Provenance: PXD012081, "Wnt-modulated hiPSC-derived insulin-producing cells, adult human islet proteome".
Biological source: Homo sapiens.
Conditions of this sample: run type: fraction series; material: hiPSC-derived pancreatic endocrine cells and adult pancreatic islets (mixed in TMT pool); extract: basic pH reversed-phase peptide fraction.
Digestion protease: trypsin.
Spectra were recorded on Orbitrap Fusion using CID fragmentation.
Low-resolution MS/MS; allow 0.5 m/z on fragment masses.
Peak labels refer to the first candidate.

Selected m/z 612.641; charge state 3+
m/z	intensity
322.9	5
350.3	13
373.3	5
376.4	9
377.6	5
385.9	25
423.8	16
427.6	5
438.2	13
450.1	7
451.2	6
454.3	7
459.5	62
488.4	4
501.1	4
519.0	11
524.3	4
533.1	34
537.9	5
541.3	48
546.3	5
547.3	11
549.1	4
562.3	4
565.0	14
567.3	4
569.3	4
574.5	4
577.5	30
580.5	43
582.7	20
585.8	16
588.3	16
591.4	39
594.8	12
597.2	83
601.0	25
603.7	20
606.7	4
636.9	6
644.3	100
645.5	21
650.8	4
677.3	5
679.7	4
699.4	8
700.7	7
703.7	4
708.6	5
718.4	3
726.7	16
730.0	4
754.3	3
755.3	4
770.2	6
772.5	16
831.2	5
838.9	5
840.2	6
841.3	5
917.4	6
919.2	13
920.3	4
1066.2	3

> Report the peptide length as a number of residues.
It has 14 residues.

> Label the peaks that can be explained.
| m/z | ion |
|---|---|
| 373.3 | y3 |
| 547.3 | y5 |
| 644.3 | y6 |
| 772.5 | y7 |
| 569.3 | y10^2 |
| 438.2 | b2 |
| 699.4 | b4 |
| 350.3 | b4^2 |
| 385.9 | b5^2 |
| 917.4 | b6 |
| 459.5 | b6^2 |
| 533.1 | b7^2 |
| 597.2 | b8^2 |
| 567.3 | b3-18 |
| 588.3 | b8-17^2 or b8-18^2 |

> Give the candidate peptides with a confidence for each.
[+229.1629]-AHFNAM[+15.9949]FQPSSPTR [high, 99%]

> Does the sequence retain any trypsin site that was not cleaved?
No site was missed.

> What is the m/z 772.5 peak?
m/z 772.5 is assigned as y7, that is, the last 7 residues (QPSSPTR), charge 1+.

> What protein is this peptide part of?
General transcription factor 3C polypeptide 2 (GTF3C2, Q8WUA4), residues 883 to 896.